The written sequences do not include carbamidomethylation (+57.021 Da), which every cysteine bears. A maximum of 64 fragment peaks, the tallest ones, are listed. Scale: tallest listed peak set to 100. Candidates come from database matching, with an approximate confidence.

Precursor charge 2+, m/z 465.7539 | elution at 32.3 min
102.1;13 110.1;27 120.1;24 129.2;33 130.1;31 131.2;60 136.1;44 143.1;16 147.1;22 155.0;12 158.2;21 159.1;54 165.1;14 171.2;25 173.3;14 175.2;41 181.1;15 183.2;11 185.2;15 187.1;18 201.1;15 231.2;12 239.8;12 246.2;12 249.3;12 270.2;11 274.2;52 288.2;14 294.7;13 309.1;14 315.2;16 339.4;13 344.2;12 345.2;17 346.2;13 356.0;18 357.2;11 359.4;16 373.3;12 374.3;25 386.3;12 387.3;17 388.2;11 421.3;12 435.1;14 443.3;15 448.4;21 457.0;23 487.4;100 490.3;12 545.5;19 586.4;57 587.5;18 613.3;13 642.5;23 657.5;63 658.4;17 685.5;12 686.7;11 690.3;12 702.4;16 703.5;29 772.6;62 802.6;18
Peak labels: 175.2: y(1), 374.3: y(3), 487.4: y(4), 586.4: y(5), 657.5: y(6), 772.6: y(7), 159.1: b(2), 274.2: b(3), 345.2: b(4), 685.5: b(7), 158.2: y(1)-NH3, 131.2: a(2), 246.2: y(2) or a(3), 457.0: parent-H2O²⁺, 587.5: y(5) isotope, 658.4: y(6) isotope
Possible peptides:
- SADAVLQAR (0.99)
Theoretical neutral mass: 929.4930 Da
Matched intensity: 44%
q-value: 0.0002
From protein: Uncharacterized protein (DR_1201, Q9RV29)
Residues: 730-738
Measured neutral mass: 929.493 Da
Stretches of unproven order: S1-A2

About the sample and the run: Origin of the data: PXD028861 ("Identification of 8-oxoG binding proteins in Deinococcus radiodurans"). The sample was taken from Deinococcus radiodurans R1 = ATCC 13939 = DSM 20539. Proteins were subjected to digestion with trypsin. Method used for fragmentation: HCD. Low-resolution MS/MS; allow 0.5 m/z on fragment masses.